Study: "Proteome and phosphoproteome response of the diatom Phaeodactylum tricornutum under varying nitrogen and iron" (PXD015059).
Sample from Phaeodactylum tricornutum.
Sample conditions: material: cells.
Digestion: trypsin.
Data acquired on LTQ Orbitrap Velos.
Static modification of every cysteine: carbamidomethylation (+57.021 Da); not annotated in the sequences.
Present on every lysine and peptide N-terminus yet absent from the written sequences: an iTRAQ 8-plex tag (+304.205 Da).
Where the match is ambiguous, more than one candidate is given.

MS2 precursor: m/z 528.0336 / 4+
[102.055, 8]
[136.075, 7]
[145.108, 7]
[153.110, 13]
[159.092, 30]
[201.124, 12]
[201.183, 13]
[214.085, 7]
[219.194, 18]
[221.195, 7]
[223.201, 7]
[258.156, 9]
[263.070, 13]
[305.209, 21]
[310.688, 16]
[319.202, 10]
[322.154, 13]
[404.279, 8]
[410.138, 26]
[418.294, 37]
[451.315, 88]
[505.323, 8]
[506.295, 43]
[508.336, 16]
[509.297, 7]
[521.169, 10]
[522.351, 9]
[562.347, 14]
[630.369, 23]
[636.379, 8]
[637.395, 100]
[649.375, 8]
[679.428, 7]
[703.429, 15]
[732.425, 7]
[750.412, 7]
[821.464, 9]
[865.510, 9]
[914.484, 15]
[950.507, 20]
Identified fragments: y1 = 451.315, y2 = 637.395, y2++ = 319.202, y4 = 865.510, b1 = 418.294, b2 = 505.323, b3 = 562.347, b4 = 649.375, b6 = 821.464, b7 = 950.507, y2-NH3++ = 310.688, b5-H2O = 732.425, int. M[+15.9949]D = 263.070, int. FM[+15.9949]D = 410.138, E immonium = 102.055, W immonium = 159.092, tag ion = 305.209
Assignment: LSGSTAEFM[+15.9949]DIWK
Probability correct: 0.99
Other candidates: none close
Modified residues: oxidation on M9
Molecular formula: C81[13C]14H149N21[15N]2O28S
Theoretical neutral mass: 2108.1074 Da
Explained intensity: 60%
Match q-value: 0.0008
Protein match: Uncharacterized protein (PHATRDRAFT_54686, B7G2A6)
Location: 1099-1111
Observed mass: 2108.105 Da